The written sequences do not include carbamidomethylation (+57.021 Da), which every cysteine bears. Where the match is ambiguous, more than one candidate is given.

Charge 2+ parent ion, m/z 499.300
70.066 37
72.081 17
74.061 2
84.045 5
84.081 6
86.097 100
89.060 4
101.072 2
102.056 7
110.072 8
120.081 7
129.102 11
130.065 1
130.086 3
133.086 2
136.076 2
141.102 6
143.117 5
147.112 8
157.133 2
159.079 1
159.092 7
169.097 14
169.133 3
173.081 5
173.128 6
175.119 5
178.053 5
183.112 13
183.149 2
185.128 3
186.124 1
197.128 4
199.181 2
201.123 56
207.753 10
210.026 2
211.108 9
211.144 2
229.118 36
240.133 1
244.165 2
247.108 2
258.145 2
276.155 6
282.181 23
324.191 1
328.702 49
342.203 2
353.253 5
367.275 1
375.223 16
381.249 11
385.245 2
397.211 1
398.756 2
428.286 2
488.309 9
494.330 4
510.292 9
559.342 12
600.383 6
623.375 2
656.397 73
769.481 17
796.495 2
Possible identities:
* EVLPAIVEK | 99%
Modified residues: none
Elemental formula: C46H80N10O14
Share of listed intensity explained: 82%
Cleavages seen: 7 of 8
Species: Amycolatopsis mediterranei
Precursor neutral mass: 996.585 Da
Peaks accounted for:
70.066: immonium P
72.081: immonium V
84.045: immonium E-H2O
84.081: immonium K-NH3
86.097: immonium L/I
102.056: a1
129.102: y1-H2O
130.086: y1-NH3
141.102: int. PA-CO
147.112: y1
157.133: int. AI-CO
169.097: int. PA
183.149: int. LP-CO
185.128: int. AI
201.123: a2
211.108: b2-H2O
211.144: int. LP
229.118: b2
258.145: y2-H2O
276.155: y2
282.181: int. LPA
324.191: b3-H2O
328.702: y6^2
342.203: b3
375.223: y3
381.249: int. VLPA
385.245: y7^2
488.309: y4
510.292: b5
559.342: y5
623.375: b6
656.397: y6
769.481: y7

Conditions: Derived from Amycolatopsis mediterranei S699. The sample: material: cells. Enzyme: trypsin. The instrument was Q Exactive.